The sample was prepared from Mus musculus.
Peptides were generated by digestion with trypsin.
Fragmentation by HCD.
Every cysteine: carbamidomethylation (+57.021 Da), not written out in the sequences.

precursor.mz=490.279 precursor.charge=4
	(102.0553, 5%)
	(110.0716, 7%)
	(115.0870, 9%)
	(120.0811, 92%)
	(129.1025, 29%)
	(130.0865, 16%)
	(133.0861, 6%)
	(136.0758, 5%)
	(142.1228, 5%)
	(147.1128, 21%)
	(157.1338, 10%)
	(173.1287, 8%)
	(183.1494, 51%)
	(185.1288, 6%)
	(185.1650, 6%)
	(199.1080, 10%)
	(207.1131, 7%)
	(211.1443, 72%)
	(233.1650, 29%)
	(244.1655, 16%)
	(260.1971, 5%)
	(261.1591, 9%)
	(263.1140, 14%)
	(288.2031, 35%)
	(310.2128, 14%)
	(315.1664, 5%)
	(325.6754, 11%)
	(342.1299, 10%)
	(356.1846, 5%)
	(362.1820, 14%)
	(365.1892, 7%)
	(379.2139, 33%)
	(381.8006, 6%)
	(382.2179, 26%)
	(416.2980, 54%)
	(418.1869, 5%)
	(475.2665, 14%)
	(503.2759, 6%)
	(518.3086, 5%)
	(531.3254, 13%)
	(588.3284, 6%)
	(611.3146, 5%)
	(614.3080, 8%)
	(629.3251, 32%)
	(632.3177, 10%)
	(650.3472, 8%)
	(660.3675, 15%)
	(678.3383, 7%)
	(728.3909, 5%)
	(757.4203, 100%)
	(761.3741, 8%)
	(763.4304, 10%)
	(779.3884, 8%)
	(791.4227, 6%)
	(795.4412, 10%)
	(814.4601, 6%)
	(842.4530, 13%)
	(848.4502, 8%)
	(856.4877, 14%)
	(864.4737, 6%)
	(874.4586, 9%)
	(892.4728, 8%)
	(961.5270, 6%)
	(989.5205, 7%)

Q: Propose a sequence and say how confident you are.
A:
* LFTRCLTPLVPEDLRK 99%

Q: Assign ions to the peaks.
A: 757.42 y6 | 120.08 Imm-F | 211.14 int(PL) | 416.30 y3 | 183.15 int(PL-28) | 379.21 y6(2+) | 129.10 y1-18 | 233.17 a2 | 147.11 y1 | 130.09 y1-17 | 660.37 y5 | 856.49 y7 | 310.21 int(PLV) | 531.33 y4 | 342.13 int(PED) | 199.11 int(TP) | 763.43 a6 | 874.46 b7-18 | 261.16 b2 | 650.35 a5 | 892.47 b7 | 989.52 b8 | 678.34 b5 | 791.42 b6 | 864.47 a7 | 961.53 a8 | 518.31 b4 | 611.31 int(PEDLR) | 102.06 Imm-E | 418.19 int(TRC)